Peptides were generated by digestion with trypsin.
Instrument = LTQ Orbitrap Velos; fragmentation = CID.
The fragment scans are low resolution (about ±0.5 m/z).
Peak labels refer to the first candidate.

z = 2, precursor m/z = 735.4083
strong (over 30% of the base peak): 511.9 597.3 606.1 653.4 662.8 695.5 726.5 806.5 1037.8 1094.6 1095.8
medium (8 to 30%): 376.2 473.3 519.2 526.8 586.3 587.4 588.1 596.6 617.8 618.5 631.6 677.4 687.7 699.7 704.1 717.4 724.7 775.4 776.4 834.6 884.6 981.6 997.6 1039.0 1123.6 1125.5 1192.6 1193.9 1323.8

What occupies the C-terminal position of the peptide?
Residue: arginine (R).

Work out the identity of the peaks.
473.3  y_4
586.3  y_5
699.7  y_6
1037.8  y_9
1094.6  y_10
1193.9  y_11
597.3  y_11^2
376.2  b_3
884.6  b_8
997.6  b_9
1125.5  b_10
726.5  precursor-H2O^2
587.4  y_5 M+1
1039.0  y_9 M+1

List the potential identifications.
M(ox)EVGPQLLLQAVR, probability 99%